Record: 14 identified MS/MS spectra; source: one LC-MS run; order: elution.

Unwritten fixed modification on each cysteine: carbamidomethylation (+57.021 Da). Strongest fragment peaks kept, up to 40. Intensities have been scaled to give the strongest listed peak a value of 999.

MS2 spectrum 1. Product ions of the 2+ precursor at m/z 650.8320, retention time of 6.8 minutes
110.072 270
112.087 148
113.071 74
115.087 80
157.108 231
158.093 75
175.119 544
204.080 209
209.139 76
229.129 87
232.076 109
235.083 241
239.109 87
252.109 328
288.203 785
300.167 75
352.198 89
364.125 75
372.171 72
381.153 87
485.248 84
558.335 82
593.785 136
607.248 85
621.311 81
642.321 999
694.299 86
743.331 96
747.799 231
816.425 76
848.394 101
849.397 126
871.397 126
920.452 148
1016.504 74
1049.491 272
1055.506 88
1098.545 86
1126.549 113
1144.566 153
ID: RQAEEEQLAAR
Posterior probability: 0.99
Molecular formula: C52H89N19O20 | Calculated mass: 1299.6531 Da | Explained intensity: 45% | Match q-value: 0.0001 | Measured neutral mass: 1299.649 Da
Fragment ions: 112.09 imm R-NH3 | 157.11 y1-H2O | 158.09 y1-NH3 | 175.12 y1 | 229.13 y2-NH3 | 300.17 y3-NH3 | 372.17 b6^2 | 485.25 b4 | 558.34 y5 | 642.32 precursor-NH3^2 | 743.33 b6 | 816.43 y7 | 871.40 b7 | 1016.50 y9 | 1055.51 b9 | 1126.55 b10 | 1144.57 y10

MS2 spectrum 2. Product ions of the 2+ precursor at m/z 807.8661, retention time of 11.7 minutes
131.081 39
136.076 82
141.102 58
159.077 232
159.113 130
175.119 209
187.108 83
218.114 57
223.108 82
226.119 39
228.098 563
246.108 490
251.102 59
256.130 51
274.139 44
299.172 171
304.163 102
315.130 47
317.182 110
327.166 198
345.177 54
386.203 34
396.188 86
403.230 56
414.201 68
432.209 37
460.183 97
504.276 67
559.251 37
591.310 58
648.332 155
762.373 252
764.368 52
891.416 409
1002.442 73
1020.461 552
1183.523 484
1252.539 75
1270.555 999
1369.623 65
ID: TGSVSYEENGSTVER
Posterior probability: 0.99
Molecular formula: C65H103N19O29 | Calculated mass: 1613.7169 Da | Explained intensity: 91% | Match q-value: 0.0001 | Measured neutral mass: 1613.718 Da
Fragment ions: 131.08 a2 | 136.08 imm Y | 159.08 b2 | 159.11 internal-SV-CO | 175.12 y1 | 187.11 internal-SV | 218.11 a3 | 223.11 internal-SY-CO | 228.10 b3-H2O | 246.11 b3 | 251.10 internal-SY | 256.13 internal-SVS-H2O | 274.14 internal-SVS | 304.16 y2 | 317.18 a4 | 327.17 b4-H2O | 345.18 b4 | 386.20 y3-NH3 | 403.23 y3 | 414.20 b5-H2O | 432.21 b5 | 504.28 y4 | 591.31 y5 | 648.33 y6 | 762.37 y7 | 891.42 y8 | 1002.44 y9-H2O | 1020.46 y9 | 1183.52 y10 | 1252.54 y11-H2O | 1270.56 y11 | 1369.62 y12

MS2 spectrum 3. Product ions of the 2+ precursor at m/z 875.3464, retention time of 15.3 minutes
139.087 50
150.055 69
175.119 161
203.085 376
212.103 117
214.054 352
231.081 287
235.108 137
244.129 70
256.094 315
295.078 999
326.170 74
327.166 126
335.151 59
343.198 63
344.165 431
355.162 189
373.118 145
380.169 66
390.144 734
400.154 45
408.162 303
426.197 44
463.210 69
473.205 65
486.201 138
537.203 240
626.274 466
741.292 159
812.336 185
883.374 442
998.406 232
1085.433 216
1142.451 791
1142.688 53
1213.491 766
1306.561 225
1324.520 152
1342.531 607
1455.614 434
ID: M[Oxidation]M[Oxidation]LEAGSDAADYQCR
Posterior probability: 0.99
Molecular formula: C68H108N20O28S3 | Calculated mass: 1748.6804 Da | Explained intensity: 68% | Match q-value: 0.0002 | Measured neutral mass: 1748.678 Da
Fragment ions: 175.12 y1 | 231.08 b2-CH4SO | 295.08 b2 | 335.15 y2 | 344.17 b3-CH4SO | 380.17 a3 | 408.16 b3 | 463.21 y3 | 473.21 b4-CH4SO | 537.20 b4 | 626.27 y4 | 741.29 y5 | 812.34 y6 | 883.37 y7 | 998.41 y8 | 1085.43 y9 | 1142.45 y10 | 1213.49 y11 | 1324.52 y12-H2O | 1342.53 y12 | 1455.61 y13

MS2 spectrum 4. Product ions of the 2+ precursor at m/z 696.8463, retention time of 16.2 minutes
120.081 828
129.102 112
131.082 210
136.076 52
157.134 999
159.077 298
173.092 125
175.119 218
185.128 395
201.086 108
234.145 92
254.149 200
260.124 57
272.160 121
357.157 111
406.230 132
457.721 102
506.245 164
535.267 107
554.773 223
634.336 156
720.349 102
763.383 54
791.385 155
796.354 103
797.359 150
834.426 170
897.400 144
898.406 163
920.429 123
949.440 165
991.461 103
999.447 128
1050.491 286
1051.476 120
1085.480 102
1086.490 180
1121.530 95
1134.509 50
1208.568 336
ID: AISATDAEVETASK
Posterior probability: 0.99
Molecular formula: C57H97N15O25 | Calculated mass: 1391.6780 Da | Explained intensity: 56% | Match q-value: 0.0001 | Measured neutral mass: 1391.678 Da
Fragment ions: 129.10 y1-H2O | 131.08 internal-SA-CO | 157.13 a2 | 159.08 internal-SA | 173.09 internal-AT | 185.13 b2 | 201.09 internal-AE | 234.15 y2 | 254.15 b3-H2O | 260.12 internal-SAT | 272.16 b3 | 406.23 y4 | 535.27 y5 | 634.34 y6 | 763.38 y7 | 834.43 y8 | 949.44 y9 | 1050.49 y10 | 1121.53 y11 | 1208.57 y12

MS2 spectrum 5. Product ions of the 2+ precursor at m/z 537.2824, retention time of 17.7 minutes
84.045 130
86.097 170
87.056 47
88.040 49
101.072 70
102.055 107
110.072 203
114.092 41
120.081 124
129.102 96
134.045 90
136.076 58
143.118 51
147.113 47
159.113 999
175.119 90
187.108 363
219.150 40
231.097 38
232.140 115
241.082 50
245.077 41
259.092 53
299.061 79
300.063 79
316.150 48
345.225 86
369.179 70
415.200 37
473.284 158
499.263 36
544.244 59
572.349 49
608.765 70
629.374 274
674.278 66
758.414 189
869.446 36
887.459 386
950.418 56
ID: SVEEGVQLGR
Posterior probability: 0.99
Molecular formula: C44H76N14O17 | Calculated mass: 1072.5513 Da | Explained intensity: 70% | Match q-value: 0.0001 | Measured neutral mass: 1072.550 Da
Fragment ions: 84.05 imm E-H2O | 86.10 imm L/I | 101.07 imm Q | 102.06 imm E | 159.11 a2 | 175.12 y1 | 187.11 b2 | 231.10 internal-EE-CO | 232.14 y2 | 241.08 internal-EE-H2O | 259.09 internal-EE | 316.15 b3 | 345.23 y3 | 473.28 y4 | 572.35 y5 | 629.37 y6 | 758.41 y7 | 869.45 y8-H2O | 887.46 y8

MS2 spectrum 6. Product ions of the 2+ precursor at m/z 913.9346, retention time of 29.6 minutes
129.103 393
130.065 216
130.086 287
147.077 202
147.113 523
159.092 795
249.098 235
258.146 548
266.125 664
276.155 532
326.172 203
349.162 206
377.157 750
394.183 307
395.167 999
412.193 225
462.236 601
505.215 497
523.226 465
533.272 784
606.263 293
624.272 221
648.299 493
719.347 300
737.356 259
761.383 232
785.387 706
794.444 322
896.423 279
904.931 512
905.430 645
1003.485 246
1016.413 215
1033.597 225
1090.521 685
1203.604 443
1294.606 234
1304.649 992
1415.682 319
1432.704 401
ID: EQHQTLSNQLDAWEK
Posterior probability: 0.99
Molecular formula: C78H119N23O28 | Calculated mass: 1825.8595 Da | Explained intensity: 87% | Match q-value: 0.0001 | Measured neutral mass: 1825.855 Da
Fragment ions: 129.10 y1-H2O | 130.09 y1-NH3 | 147.11 y1 | 159.09 imm W | 258.15 y2-H2O | 266.13 internal-QH | 276.16 y2 | 377.16 b3-H2O | 394.18 internal-QHQ | 395.17 b3 | 462.24 y3 | 505.22 b4-H2O | 523.23 b4 | 533.27 y4 | 606.26 b5-H2O | 624.27 b5 | 648.30 y5 | 719.35 b6-H2O | 737.36 b6 | 761.38 y6 | 785.39 y13^2 | 904.93 precursor-H2O^2 | 905.43 precursor-NH3^2 | 1003.49 y8 | 1090.52 y9 | 1203.60 y10 | 1294.61 b11 | 1304.65 y11 | 1415.68 y12-NH3 | 1432.70 y12

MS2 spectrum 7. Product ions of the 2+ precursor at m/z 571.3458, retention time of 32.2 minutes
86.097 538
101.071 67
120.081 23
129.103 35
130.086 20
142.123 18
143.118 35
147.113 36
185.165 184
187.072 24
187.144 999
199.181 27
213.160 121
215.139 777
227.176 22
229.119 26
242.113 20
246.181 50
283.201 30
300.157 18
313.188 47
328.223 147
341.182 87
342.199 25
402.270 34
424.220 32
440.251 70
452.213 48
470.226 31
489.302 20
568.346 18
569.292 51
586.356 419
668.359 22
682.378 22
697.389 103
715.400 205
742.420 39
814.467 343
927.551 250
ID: TLIVEPSGVVK
Posterior probability: 0.99
Molecular formula: C52H92N12O16 | Calculated mass: 1140.6754 Da | Explained intensity: 90% | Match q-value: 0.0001 | Measured neutral mass: 1140.677 Da
Fragment ions: 86.10 imm L/I | 129.10 y1-H2O | 130.09 y1-NH3 | 147.11 y1 | 185.17 internal-IV-CO | 187.14 a2 | 199.18 internal-LI-CO | 213.16 internal-IV | 215.14 b2 | 227.18 internal-LI | 229.12 internal-VE | 242.11 internal-PSG | 246.18 y2 | 328.22 b3 | 341.18 internal-PSGV | 402.27 y4 | 440.25 internal-PSGVV | 489.30 y5 | 568.35 y6-H2O | 586.36 y6 | 697.39 y7-H2O | 715.40 y7 | 814.47 y8 | 927.55 y9

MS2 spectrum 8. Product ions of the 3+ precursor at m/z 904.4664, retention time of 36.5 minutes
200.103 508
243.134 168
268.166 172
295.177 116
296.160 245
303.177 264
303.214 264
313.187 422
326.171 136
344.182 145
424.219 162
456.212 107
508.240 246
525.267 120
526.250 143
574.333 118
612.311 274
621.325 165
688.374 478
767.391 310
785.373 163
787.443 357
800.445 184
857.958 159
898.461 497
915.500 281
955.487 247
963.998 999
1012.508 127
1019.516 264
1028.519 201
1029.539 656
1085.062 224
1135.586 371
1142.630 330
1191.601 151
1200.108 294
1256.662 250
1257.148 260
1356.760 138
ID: QAIETLEPDDKDTLLNQVNAAEKR
Posterior probability: 0.99
Molecular formula: C114H191N33O43 | Calculated mass: 2710.3774 Da | Explained intensity: 83% | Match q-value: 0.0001 | Measured neutral mass: 2710.377 Da
Fragment ions: 200.10 b2 | 243.13 internal-IE | 295.18 b3-H2O | 296.16 b3-NH3 | 303.21 y2 | 313.19 b3 | 326.17 internal-IET-H2O | 344.18 internal-IET | 424.22 b4-H2O | 456.21 internal-PDDK | 525.27 b5-H2O | 526.25 b5-NH3 | 574.33 y5 | 688.37 y6 | 767.39 b7-H2O | 787.44 y7 | 800.45 y14^2 | 857.96 y15^2 | 898.46 precursor-H2O^3 | 915.50 y8 | 955.49 y17-NH3^2 | 964.00 y17^2 | 1012.51 b18^2 | 1019.52 y18-H2O^2 | 1028.52 y18^2 | 1029.54 y9 | 1085.06 y19^2 | 1135.59 y20^2 | 1142.63 y10 | 1191.60 y21-NH3^2 | 1200.11 y21^2 | 1356.76 y12

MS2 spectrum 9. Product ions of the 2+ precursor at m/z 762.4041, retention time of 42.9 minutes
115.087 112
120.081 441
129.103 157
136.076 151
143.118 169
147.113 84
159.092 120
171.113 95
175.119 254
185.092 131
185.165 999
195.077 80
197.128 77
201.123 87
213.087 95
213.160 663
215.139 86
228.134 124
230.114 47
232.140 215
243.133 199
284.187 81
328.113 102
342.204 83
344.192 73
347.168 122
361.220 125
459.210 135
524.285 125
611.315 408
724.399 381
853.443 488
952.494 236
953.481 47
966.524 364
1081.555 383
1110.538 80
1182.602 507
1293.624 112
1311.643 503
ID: VLETDLELSYSVR
Posterior probability: 0.99
Molecular formula: C67H110N16O24 | Calculated mass: 1522.7879 Da | Explained intensity: 70% | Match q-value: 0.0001 | Measured neutral mass: 1522.794 Da
Fragment ions: 136.08 imm Y | 175.12 y1 | 185.17 a2 | 201.12 internal-LS | 213.16 b2 | 215.14 internal-LE-CO | 243.13 internal-LE | 342.20 b3 | 344.19 y3-NH3 | 361.22 y3 | 459.21 internal-LETD | 524.29 y4 | 611.32 y5 | 724.40 y6 | 853.44 y7 | 966.52 y8 | 1081.56 y9 | 1182.60 y10 | 1293.62 y11-H2O | 1311.64 y11

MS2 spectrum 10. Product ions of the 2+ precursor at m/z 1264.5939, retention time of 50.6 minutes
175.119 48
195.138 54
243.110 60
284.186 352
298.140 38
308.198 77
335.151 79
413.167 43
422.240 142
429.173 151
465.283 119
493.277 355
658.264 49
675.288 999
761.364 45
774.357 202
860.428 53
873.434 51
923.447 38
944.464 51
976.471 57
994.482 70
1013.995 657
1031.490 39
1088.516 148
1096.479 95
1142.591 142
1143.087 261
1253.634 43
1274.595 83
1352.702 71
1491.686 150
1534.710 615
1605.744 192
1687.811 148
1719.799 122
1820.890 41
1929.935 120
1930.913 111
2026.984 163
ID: ESVDAPPLNAPYWGSAVVPGGECR
Posterior probability: 0.99
Molecular formula: C111H166N30O36S | Calculated mass: 2527.1802 Da | Explained intensity: 70% | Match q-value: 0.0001 | Measured neutral mass: 2527.173 Da
Fragment ions: 175.12 y1 | 298.14 b3-H2O | 308.20 internal-PPL | 335.15 y2 | 413.17 b4-H2O | 422.24 internal-PPLN | 493.28 internal-PPLNA | 658.26 y6-NH3 | 675.29 y6 | 774.36 y7 | 873.43 y8 | 923.45 b9 | 944.46 y9 | 976.47 b10-H2O | 994.48 b10 | 1014.00 y19^2 | 1031.49 y10 | 1088.52 y11 | 1274.60 y12 | 1534.71 y14 | 1605.74 y15 | 1719.80 y16 | 1929.94 y18 | 2026.98 y19

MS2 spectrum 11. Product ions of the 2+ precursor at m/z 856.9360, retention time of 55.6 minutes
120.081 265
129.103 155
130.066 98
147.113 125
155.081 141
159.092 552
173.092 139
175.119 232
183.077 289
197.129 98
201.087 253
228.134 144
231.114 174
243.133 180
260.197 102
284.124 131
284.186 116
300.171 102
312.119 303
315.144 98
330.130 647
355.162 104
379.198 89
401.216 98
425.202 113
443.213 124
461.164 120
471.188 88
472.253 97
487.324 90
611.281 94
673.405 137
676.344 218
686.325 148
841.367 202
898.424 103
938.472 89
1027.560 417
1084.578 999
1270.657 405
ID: EAELWGPEQWQVLK
Posterior probability: 0.99
Molecular formula: C80H117N19O23 | Calculated mass: 1711.8570 Da | Explained intensity: 72% | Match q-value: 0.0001 | Measured neutral mass: 1711.857 Da
Fragment ions: 129.10 y1-H2O | 147.11 y1 | 155.08 internal-GP | 159.09 imm W | 173.09 a2 | 183.08 b2-H2O | 201.09 b2 | 228.13 internal-QV | 243.13 internal-EL | 260.20 y2 | 284.12 internal-GPE | 300.17 internal-LW | 312.12 b3-H2O | 315.14 internal-QW | 330.13 b3 | 355.16 internal-PEQ | 425.20 b4-H2O | 443.21 b4 | 487.32 y4 | 611.28 b5-H2O | 673.41 y5 | 1027.56 y8 | 1084.58 y9 | 1270.66 y10

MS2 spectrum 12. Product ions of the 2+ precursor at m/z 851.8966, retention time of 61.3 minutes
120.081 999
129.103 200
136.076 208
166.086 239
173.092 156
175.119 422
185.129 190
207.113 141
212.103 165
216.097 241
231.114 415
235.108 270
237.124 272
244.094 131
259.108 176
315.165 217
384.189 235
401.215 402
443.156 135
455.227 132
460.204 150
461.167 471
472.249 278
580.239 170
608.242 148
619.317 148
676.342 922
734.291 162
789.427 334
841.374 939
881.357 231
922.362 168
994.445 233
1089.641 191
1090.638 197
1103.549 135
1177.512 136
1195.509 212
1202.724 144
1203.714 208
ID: GYHNDFFLGGSLGTAF
Posterior probability: 0.90
Molecular formula: C80H107N19O23 | Calculated mass: 1701.7787 Da | Explained intensity: 27% | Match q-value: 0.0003 | Measured neutral mass: 1701.779 Da
Fragment ions: 120.08 imm F | 136.08 imm Y | 166.09 y1 | 237.12 y2 | 315.17 internal-LGGS | 734.29 b6 | 881.36 b7 | 994.45 b8 | 1177.51 b11-H2O | 1195.51 b11

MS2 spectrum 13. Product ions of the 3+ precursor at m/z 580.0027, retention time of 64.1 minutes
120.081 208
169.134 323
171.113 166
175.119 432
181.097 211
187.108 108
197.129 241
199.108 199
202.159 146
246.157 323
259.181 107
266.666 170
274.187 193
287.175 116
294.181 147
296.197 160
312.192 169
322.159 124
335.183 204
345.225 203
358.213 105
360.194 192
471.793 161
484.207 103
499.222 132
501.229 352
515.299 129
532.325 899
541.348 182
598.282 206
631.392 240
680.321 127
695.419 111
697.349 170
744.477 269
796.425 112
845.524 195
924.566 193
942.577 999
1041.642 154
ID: VSEANPVVPTLVPLFR
Posterior probability: 0.99
Molecular formula: C81H132N20O22 | Calculated mass: 1736.9825 Da | Explained intensity: 77% | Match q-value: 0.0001 | Measured neutral mass: 1736.986 Da
Fragment ions: 120.08 imm F | 169.13 internal-PV-CO | 171.11 internal-PT-CO | 175.12 y1 | 181.10 internal-PT-H2O | 187.11 b2 | 197.13 internal-PV | 199.11 internal-PT | 266.67 y4^2 | 294.18 internal-PTL-H2O | 296.20 internal-PVV | 312.19 internal-PTL | 358.21 internal-PLF | 471.79 y8^2 | 484.21 b5-NH3 | 501.23 b5 | 515.30 y4-NH3 | 532.33 y4 | 598.28 b6 | 631.39 y5 | 680.32 b7-NH3 | 697.35 b7 | 744.48 y6 | 796.43 b8 | 845.52 y7 | 924.57 y8-H2O | 942.58 y8 | 1041.64 y9

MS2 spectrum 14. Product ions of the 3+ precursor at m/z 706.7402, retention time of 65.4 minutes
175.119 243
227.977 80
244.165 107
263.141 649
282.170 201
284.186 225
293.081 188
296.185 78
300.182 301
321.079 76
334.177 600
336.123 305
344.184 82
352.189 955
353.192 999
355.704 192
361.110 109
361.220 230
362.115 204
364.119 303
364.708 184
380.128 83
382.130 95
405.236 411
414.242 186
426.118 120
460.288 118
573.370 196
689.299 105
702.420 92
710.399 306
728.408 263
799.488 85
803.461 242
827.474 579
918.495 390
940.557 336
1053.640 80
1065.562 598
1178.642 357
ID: RIPPYTVLIFDTELVSVR
Posterior probability: 0.99
Molecular formula: C99H160N24O27 | Calculated mass: 2117.1885 Da | Explained intensity: 47% | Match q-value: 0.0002 | Measured neutral mass: 2117.199 Da
Fragment ions: 175.12 y1 | 344.18 internal-TEL | 355.70 b6-H2O^2 | 361.22 y3 | 364.71 b6^2 | 405.24 b7-H2O^2 | 414.24 b7^2 | 460.29 y4 | 573.37 y5 | 702.42 y6 | 710.40 b6-H2O | 728.41 b6 | 799.49 a7 | 803.46 y7 | 827.47 b7 | 918.50 y8 | 940.56 b8 | 1053.64 b9 | 1065.56 y9 | 1178.64 y10

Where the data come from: The sample material stems from Myxococcus xanthus DK 1622. Sample details: strain: DK1622 derivative. The protein sample was treated with trypsin for digestion. The experiment used Q Exactive as its mass spectrometer.